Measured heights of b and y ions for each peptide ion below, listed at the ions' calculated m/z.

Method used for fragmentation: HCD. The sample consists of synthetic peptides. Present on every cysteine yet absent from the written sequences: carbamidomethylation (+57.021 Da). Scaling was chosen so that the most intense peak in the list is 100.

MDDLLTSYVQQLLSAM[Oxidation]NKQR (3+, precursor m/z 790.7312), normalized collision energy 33
175.1190[7] <y_1>;
247.0747[19] <b_2>;
303.1775[6] <y_2>;
362.1017[100] <b_3>;
425.7136[2] <y_7(2+)>;
431.2725[3] <y_3>;
475.1857[18] <b_4>;
482.2556[1] <y_8(2+)>;
545.3154[5] <y_4>;
588.2698[5] <b_5>;
602.8270[3] <y_10(2+)>;
666.8563[8] <y_11(2+)>;
689.3174[3] <b_6>;
692.3508[7] <y_5>;
716.3904[10] <y_12(2+)>;
763.3879[11] <y_6>;
797.9221[9] <y_13(2+)>;
841.4382[15] <y_14(2+)>;
850.4200[30] <y_7>;
891.9620[46] <y_15(2+)>;
948.5040[23] <y_16(2+)>;
963.5040[26] <y_8>;
1005.0460[4] <y_17(2+)>;
1062.5596[3] <y_18(2+)>;
1076.5881[13] <y_9>;
1120.0730[4] <y_19(2+)>;
1204.6467[11] <y_10>;
1332.7052[10] <y_11>;
1431.7737[3] <y_12>

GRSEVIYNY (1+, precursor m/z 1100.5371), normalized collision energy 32
214.1299[42] <b_2>;
296.1241[38] <y_2>;
301.1619[25] <b_3>;
430.2045[100] <b_4>;
459.1874[23] <y_3>;
529.2729[60] <b_5>;
642.3569[52] <b_6>;
805.4203[43] <b_7>;
919.4632[95] <b_8>

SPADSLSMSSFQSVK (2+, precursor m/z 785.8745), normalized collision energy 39
147.1128[37] <y_1>;
185.0921[100] <b_2>;
246.1812[15] <y_2>;
256.1292[46] <b_3>;
333.2133[40] <y_3>;
371.1561[60] <b_4>;
458.1881[16] <b_5>;
461.2718[28] <y_4>;
571.2722[7] <b_6>;
608.3402[21] <y_5>;
695.3723[20] <y_6>;
782.4043[29] <y_7>;
913.4448[20] <y_8>;
1000.4768[46] <y_9>;
1113.5609[7] <y_10>;
1200.5929[11] <y_11>;
1315.6199[9] <y_12>;
1386.6570[3] <y_13>

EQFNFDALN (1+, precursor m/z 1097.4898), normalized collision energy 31
133.0608[14] <y_1>;
246.1448[21] <y_2>;
258.1085[100] <b_2>;
405.1768[23] <b_3>;
519.2198[31] <b_4>;
666.2882[33] <b_5>;
852.3522[27] <b_7>

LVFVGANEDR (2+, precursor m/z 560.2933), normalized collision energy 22
175.1190[2] <y_1>;
213.1598[68] <b_2>;
290.1459[3] <y_2>;
360.2282[46] <b_3>;
380.6828[2] <y_7(2+)>;
419.1885[2] <y_3>;
454.2170[79] <y_8(2+)>;
459.2966[17] <b_4>;
503.7513[4] <y_9(2+)>;
516.3181[3] <b_5>;
533.2314[8] <y_4>;
587.3552[2] <b_6>;
604.2686[12] <y_5>;
661.2900[100] <y_6>;
760.3584[36] <y_7>;
907.4268[83] <y_8>;
1006.4952[3] <y_9>

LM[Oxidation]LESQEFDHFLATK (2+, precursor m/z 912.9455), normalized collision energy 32
147.1128[15] <y_1>;
248.1605[26] <y_2>;
261.1267[100] <b_2>;
319.1976[30] <y_3>;
374.2108[27] <b_3>;
432.2816[17] <y_4>;
503.2534[11] <b_4>;
579.3501[15] <y_5>;
590.2854[3] <b_5>;
661.8224[8] <y_11(2+)>;
716.4090[26] <y_6>;
718.3440[2] <b_6>;
726.3437[4] <y_12(2+)>;
782.8857[12] <y_13(2+)>;
789.3689[3] <b_13(2+)>;
831.4359[11] <y_7>;
847.3866[3] <b_7>;
856.4034[5] <y_14(2+)>;
978.5043[15] <y_8>;
1107.5470[17] <y_9>;
1235.6055[7] <y_10>;
1322.6376[32] <y_11>;
1393.6093[3] <b_11>;
1451.6802[15] <y_12>;
1506.6934[3] <b_12>;
1564.7642[19] <y_13>;
1577.7305[3] <b_13>

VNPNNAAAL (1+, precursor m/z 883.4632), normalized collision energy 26
214.1186[5] <b_2>;
459.2562[4] <y_5>;
539.2573[29] <b_5>;
610.2944[36] <b_6>;
670.3519[100] <y_7>;
681.3315[25] <b_7>;
752.3686[31] <b_8>

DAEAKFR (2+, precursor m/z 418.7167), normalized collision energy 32
175.1190[18] <y_1>;
187.0713[34] <b_2>;
261.1634[11] <y_4(2+)>;
316.1139[15] <b_3>;
322.1874[30] <y_2>;
325.6847[10] <y_5(2+)>;
361.2032[28] <y_6(2+)>;
450.2823[34] <y_3>;
521.3195[100] <y_4>;
650.3621[82] <y_5>;
721.3992[13] <y_6>

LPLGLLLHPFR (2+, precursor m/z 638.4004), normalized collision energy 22
175.1190[9] <y_1>;
211.1441[21] <b_2>;
324.2282[12] <b_3>;
381.2496[11] <b_4>;
419.2401[59] <y_3>;
476.7900[11] <y_8(2+)>;
494.3337[27] <b_5>;
533.3320[24] <y_9(2+)>;
556.2991[64] <y_4>;
581.8584[100] <y_10(2+)>;
607.4178[32] <b_6>;
669.3831[39] <y_5>;
720.5018[35] <b_7>;
782.4672[33] <y_6>;
857.5607[39] <b_8>;
895.5512[9] <y_7>;
952.5727[24] <y_8>;
1065.6567[18] <y_9>;
1101.6819[5] <b_10>

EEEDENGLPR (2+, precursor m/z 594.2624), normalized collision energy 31
175.1190[9] <y_1>;
259.0925[14] <b_2>;
272.1717[100] <y_2>;
385.2558[11] <y_3>;
442.2773[41] <y_4>;
556.3202[47] <y_5>;
685.3628[31] <y_6>;
800.3897[43] <y_7>;
929.4323[51] <y_8>;
1058.4749[2] <y_9>

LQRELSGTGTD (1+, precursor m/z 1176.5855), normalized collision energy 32
242.1499[78] <b_2>;
398.2510[100] <b_3>;
527.2936[48] <b_4>;
537.2151[16] <y_6>;
640.3777[32] <b_5>;
650.2991[12] <y_7>;
727.4097[33] <b_6>;
784.4312[31] <b_7>;
885.4789[18] <b_8>;
935.4429[43] <y_9>;
1043.5480[92] <b_10>